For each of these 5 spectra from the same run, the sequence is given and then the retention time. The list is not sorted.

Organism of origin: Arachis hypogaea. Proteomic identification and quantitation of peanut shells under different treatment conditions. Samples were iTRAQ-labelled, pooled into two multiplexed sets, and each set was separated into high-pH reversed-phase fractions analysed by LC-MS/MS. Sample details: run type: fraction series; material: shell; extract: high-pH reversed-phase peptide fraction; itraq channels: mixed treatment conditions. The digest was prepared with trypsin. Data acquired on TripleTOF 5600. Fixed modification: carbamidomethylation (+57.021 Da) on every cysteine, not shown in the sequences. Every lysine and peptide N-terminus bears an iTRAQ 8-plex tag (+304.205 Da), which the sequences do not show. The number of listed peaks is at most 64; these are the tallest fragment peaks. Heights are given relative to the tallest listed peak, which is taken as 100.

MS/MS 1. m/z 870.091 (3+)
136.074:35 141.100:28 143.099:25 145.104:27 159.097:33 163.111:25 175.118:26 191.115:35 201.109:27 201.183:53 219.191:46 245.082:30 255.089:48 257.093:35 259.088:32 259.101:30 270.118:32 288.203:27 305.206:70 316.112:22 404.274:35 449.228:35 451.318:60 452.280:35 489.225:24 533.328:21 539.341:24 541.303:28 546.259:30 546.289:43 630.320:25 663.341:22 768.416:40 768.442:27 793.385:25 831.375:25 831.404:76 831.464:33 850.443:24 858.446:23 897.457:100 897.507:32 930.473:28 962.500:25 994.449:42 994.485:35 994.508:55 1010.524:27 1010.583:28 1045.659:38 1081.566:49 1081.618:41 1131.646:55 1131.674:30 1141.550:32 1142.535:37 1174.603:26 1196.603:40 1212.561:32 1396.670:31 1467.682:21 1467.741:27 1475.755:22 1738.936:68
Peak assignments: 175.118: y1; 831.404: y7; 994.485: y8; 1141.550: y9; 1212.561: y10; 452.280: b1; 768.416: b4; 897.457: b5; 1010.524: b6; 1081.566: b7; 1196.603: b8; 1396.670: b10; 1467.741: b11; 489.225: y8-NH3++; 316.112: internal-ADE; 136.074: imm. Y
Top candidate: FSTQELADEAAFYGIDSHFR (prob. 99%)
RT: 44.9 min

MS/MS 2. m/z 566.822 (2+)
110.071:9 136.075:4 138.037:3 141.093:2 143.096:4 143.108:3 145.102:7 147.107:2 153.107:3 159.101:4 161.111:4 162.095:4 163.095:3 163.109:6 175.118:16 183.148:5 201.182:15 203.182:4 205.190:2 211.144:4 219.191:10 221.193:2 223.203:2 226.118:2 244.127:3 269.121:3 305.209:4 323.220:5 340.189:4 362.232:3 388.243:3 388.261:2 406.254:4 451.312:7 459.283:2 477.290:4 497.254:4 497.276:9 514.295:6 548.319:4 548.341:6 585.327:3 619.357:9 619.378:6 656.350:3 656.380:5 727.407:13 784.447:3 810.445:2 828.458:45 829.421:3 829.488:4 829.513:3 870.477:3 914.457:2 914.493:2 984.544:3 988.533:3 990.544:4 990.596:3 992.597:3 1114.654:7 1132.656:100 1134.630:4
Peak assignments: 175.118: y1; 514.295: y4; 585.327: y5; 656.380: y6; 727.407: y7; 406.254: b1; 477.290: b2; 548.341: b3; 619.378: b4; 829.513: b6; 497.276: y4-NH3; 459.283: b2-H2O; 1132.656: precursor; 305.209: tag ion
Top candidate: TAAAPIER (prob. 99%)
RT: 5.2 min

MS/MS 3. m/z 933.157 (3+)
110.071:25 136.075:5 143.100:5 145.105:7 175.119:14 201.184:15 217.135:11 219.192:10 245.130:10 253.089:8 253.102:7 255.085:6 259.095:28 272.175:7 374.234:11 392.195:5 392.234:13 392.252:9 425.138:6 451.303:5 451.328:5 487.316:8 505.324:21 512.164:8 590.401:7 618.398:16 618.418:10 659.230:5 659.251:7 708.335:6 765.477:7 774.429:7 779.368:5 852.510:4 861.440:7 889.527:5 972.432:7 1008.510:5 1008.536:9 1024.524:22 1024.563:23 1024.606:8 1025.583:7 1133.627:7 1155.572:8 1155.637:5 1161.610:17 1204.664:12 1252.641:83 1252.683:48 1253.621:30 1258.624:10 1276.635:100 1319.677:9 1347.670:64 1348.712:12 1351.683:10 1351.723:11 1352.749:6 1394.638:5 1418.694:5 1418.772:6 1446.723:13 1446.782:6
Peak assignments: 175.119: y1; 774.429: y6; 1008.536: y8; 1155.572: y9; 1252.641: y10; 1351.723: y11; 392.252: b1; 505.324: b2; 618.418: b3; 765.477: b4; 852.510: b5; 1024.563: b7; 1161.610: b8; 1276.635: b9; 1347.670: b10; 1446.782: b11; 487.316: b2-H2O; 1258.624: b9-H2O; 1133.627: a8; 217.135: internal-PF-CO; 245.130: internal-PF; 392.195: internal-PFF; 425.138: internal-GDHD; 708.335: internal-PFFSTQ; 110.071: imm. H
Top candidate: SLIFSGDHDAVVPFFSTQAWIR (prob. 99%)
RT: 54.1 min

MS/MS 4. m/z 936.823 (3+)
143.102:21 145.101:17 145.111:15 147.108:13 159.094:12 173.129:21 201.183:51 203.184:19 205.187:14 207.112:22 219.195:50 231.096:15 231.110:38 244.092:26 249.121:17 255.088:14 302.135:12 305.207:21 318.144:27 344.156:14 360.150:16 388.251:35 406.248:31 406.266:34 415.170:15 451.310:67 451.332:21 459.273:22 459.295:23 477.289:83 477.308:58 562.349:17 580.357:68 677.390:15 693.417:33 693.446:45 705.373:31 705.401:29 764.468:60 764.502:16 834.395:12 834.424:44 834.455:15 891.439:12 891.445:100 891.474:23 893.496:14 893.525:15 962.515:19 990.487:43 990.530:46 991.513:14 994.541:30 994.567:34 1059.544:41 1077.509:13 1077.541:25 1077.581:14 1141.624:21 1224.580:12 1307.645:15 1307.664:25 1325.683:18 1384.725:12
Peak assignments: 451.310: y1; 580.357: y2; 693.446: y3; 764.468: y4; 893.525: y5; 994.567: y6; 1141.624: y7; 1384.725: y9; 406.266: b1; 477.289: b2; 705.401: b4; 834.424: b5; 891.445: b6; 990.530: b7; 1077.541: b8; 1325.683: b10; 562.349: y2-H2O; 459.295: b2-H2O; 1059.544: b8-H2O; 1307.664: b10-H2O; 677.390: a4; 231.096: internal-TE; 231.110: internal-FT-H2O; 244.092: internal-DQ; 249.121: internal-FT; 302.135: internal-TEA
Top candidate: TAPMEGVSFTVDQFTEALEK (prob. 99%)
RT: 54.7 min

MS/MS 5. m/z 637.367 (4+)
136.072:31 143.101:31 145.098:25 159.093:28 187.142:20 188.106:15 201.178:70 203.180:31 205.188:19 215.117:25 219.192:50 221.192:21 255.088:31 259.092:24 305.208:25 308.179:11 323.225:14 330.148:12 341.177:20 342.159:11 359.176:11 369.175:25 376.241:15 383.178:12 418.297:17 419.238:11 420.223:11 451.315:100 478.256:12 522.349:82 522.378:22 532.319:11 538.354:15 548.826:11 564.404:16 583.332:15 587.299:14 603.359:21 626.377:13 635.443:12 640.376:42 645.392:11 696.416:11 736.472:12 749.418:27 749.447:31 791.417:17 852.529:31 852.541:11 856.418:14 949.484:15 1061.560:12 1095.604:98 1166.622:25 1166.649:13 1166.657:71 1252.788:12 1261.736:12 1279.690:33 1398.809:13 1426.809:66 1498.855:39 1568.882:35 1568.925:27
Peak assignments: 451.315: y1; 522.349: y2; 635.443: y3; 736.472: y4; 852.541: b2; 1095.604: b4; 1166.657: b5; 640.376: b6++; 1426.809: b7; 749.418: b8++; 1568.882: b9; 1261.736: b6-H2O; 1398.809: a7
Top candidate: KDQDAIFAAIETIAK (prob. 99%)
RT: 44.0 min